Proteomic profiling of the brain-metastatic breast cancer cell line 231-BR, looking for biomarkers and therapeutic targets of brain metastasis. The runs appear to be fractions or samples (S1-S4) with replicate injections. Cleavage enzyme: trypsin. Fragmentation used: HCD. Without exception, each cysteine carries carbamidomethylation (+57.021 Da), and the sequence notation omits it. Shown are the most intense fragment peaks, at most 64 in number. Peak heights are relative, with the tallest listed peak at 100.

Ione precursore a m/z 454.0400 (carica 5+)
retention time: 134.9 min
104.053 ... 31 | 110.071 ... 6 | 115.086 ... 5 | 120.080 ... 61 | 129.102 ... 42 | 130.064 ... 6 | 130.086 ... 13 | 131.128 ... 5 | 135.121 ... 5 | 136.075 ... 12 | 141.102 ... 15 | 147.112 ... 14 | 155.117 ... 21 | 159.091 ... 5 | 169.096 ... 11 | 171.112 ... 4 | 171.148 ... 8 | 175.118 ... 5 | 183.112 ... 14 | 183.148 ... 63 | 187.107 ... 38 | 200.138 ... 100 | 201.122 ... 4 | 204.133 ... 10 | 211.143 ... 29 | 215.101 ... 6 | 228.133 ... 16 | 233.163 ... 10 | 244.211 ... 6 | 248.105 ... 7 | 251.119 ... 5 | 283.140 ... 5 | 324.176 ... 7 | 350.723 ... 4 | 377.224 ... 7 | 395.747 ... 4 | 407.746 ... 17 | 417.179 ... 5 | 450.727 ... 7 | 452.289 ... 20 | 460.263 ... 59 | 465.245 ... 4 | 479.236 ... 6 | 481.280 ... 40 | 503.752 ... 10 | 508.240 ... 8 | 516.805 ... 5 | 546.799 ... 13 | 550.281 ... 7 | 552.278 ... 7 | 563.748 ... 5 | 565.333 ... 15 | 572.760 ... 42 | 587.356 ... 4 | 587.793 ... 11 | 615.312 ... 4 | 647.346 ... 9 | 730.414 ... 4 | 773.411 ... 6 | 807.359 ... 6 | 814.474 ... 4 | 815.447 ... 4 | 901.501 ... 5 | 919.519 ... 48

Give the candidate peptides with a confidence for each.
KDWYDVKAPAMFNIRNIGK (99%)

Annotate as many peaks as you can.
147.11 (y1 +K), 204.13 (y2 +G), 587.36 (y5 +RNI), 350.72 (y6^2+ +I), 814.47 (y7 +N), 407.75 (y7^2+), 481.28 (y8^2+ +F), 546.80 (y9^2+ +M), 730.41 (y13^2+), 807.36 (b6), 503.75 (b8^2+ +KA), 552.28 (b9^2+ +P), 587.79 (b10^2+ +A), 129.10 (y1-H2O), 130.09 (y1-NH3), 187.11 (y2-NH3), 104.05 (Imm-M), 120.08 (Imm-F), 136.08 (Imm-Y), 159.09 (Imm-W)